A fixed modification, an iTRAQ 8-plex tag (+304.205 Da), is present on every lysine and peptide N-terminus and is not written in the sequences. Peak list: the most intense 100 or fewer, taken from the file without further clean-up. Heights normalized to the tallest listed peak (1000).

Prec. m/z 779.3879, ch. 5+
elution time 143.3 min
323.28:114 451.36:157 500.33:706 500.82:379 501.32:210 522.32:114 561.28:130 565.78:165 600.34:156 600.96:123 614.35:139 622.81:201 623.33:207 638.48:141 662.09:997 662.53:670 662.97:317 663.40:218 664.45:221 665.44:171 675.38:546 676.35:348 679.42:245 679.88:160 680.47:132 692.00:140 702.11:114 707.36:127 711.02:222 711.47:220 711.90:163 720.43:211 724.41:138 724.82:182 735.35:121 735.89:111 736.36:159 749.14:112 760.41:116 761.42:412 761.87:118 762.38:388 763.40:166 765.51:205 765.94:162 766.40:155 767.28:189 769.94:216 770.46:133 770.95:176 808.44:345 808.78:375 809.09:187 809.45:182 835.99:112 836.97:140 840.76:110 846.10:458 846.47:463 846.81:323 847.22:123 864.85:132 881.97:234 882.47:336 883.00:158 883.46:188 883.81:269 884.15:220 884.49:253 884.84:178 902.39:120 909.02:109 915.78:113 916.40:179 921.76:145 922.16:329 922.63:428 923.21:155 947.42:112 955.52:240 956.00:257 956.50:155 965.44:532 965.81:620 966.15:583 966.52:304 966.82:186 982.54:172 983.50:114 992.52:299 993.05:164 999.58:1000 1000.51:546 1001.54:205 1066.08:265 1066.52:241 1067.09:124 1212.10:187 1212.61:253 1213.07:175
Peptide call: ADN[Deamidated]NFNKEQQNAFYEILNMPNLNEEQR - 0.40; alternatively ADNN[Deamidated]FNKEQQNAFYEILNMPNLNEEQR - 0.40; alternatively ADNNFN[Deamidated]KEQQNAFYEILNMPNLNEEQR - 0.10
Peak assignments, taking the likeliest candidate: y8+ 999.58, y8++ 500.33, y5+ 675.38, y8+ iso1 1000.51, b12++ 992.52, b13++ 1066.08, y15++ 955.52, y14++ 881.97, b4+ 720.43, b15++ 1212.10, y4+ 561.28, y7+ 902.39, b9++ 835.99

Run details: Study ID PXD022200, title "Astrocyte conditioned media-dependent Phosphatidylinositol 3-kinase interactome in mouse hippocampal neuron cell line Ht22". Organism(s): Mus musculus. Sample details: strain: Ht22; material: cells; extract: PI3K p85 immunoprecipitate; mixed channels: astrocyte conditioned media x3, cell-free media x3, blocking-peptide negative control. The peptides result from digestion with trypsin. Acquired on Orbitrap Fusion with CID. The fragment scans are low resolution (about ±0.5 m/z).